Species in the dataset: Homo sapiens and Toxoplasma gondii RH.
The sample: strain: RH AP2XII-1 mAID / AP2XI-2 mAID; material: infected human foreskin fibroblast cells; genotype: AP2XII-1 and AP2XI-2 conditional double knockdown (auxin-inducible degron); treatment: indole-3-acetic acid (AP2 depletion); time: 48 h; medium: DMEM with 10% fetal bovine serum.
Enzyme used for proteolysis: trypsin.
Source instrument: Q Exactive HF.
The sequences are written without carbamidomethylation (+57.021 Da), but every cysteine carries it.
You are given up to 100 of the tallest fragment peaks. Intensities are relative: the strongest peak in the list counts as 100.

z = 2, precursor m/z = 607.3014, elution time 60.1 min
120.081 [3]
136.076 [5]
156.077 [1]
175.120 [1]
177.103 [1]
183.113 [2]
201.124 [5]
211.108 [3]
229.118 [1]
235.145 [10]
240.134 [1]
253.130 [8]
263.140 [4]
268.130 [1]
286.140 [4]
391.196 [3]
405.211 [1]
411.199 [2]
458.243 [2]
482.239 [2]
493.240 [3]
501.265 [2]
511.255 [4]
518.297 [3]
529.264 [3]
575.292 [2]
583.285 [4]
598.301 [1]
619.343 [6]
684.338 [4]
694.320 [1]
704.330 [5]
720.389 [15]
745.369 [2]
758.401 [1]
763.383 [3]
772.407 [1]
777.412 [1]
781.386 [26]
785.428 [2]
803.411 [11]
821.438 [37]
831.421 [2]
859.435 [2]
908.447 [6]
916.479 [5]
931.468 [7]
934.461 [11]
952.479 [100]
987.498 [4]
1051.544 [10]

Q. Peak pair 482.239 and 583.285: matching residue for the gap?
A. gap=101.046; residue=threonine (T); residue mass=101.048

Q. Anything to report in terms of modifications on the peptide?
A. Nope.

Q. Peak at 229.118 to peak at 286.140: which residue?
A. Delta = 57.022; match: glycine (G) (residue mass 57.021).

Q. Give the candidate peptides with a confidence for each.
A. {"EVGFPTTASAPH": 0.99}

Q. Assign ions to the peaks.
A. 156.077 (y(1)); 253.130 (y(2)); 411.199 (y(4)); 482.239 (y(5)); 583.285 (y(6)); 684.338 (y(7)); 781.386 (y(8)); 391.196 (y(8)^2); 493.240 (y(10)^2); 229.118 (b(2)); 286.140 (b(3)); 763.383 (y(8)-H2O); 211.108 (b(2)-H2O); 268.130 (b(3)-H2O); 201.124 (a(2)); 529.264 (PTTASA internal); 120.081 (imm(F))

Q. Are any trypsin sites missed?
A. No, none.

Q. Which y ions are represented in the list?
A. y1, y2, y4, y5, y6, y7, y8 and y10.

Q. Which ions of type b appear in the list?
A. b2 and b3.